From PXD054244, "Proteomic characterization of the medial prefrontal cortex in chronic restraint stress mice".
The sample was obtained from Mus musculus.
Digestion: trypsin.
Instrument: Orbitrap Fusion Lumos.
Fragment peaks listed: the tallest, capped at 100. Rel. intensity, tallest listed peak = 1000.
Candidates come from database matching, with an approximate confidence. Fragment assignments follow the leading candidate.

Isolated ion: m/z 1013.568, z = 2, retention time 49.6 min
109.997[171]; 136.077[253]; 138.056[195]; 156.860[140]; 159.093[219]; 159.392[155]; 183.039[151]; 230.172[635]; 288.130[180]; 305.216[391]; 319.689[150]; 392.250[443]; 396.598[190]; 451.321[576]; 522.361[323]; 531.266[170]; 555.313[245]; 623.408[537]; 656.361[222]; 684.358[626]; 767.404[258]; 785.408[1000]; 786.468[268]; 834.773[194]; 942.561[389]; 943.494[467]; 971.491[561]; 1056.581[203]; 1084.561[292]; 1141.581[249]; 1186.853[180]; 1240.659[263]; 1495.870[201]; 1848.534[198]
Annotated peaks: 136.08: Imm-Y | 159.09: Imm-W | 305.22: whole tag | 392.25: b1 | 451.32: y1 | 522.36: y2 | 555.31: b2 | 623.41: y3 | 656.36: a3 | 684.36: b3 | 767.40: b4-H2O | 785.41: b4 | 786.47: y4 | 942.56: y6 | 943.49: a5 | 971.49: b5 | 1056.58: a6 | 1084.56: b6 | 1141.58: b7 | 1240.66: b8
Interpretation: [TMTpro]-SYETWIGVYTAK[TMTpro]
Reliability: secure, 99%
Other candidates: nothing close
Bond coverage: 11 of 11 | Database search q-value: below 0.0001 | Precursor neutral mass: 2025.121 Da